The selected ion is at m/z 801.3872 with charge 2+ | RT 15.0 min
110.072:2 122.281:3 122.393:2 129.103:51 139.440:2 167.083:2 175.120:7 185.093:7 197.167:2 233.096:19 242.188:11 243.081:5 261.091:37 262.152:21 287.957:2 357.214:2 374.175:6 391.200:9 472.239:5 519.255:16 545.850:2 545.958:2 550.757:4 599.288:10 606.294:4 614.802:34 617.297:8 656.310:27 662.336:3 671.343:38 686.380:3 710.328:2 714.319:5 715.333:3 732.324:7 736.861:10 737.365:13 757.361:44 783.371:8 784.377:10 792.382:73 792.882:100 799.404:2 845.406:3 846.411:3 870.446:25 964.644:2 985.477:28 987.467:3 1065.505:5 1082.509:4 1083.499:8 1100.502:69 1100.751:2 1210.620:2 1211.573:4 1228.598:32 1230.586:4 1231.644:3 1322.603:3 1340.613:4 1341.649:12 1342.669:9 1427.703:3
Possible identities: {"EMLKDDITHQESR": 0.99}
Modifications: none; Formula: C65H108N20O25S; Calculated mass: 1600.7515 Da; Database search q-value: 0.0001; Source protein: Mycofactocin maturase MftC (SAMN02745219_03069, A0A1M6L758); Residues whose order the peaks leave open: none
Matched peaks: 110.07 [Imm-H] | 175.12 [y1] | 233.10 [a2] | 242.19 [LK internal] | 243.08 [b2-H2O] | 261.09 [b2] | 262.15 [y2] | 357.21 [LKD internal] | 374.18 [b3] | 391.20 [y3] | 472.24 [LKDD internal] | 519.26 [y4] | 550.76 [y9++] | 599.29 [b5-H2O] | 606.29 [b10++] | 614.80 [y10++] | 617.30 [b5] | 656.31 [y5] | 662.34 [y11-H2O++] | 671.34 [y11++] | 714.32 [b12++] | 732.32 [b6] | 736.86 [y12++] | 737.37 [y12++ 13C] | 757.36 [y6] | 792.38 [p-H2O++] | 792.88 [p-NH3++] | 845.41 [b7] | 870.45 [y7] | 985.48 [y8] | 1065.51 [b9-H2O] | 1100.50 [y9] | 1211.57 [b10] | 1228.60 [y10] | 1322.60 [b11-H2O] | 1340.61 [b11]

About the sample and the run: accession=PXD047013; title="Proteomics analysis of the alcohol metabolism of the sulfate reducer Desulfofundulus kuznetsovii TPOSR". Source organism: Desulfofundulus sp. TPOSR. Sample conditions: strain: TPOSR (DSM 110707); genome: GCF_011393055.1; material: cells; treatment: lactate (20 mM) as electron donor; time: mid-exponential phase. The enzyme used for digestion was trypsin. Fragmentation: HCD; instrument: Orbitrap Exploris 480.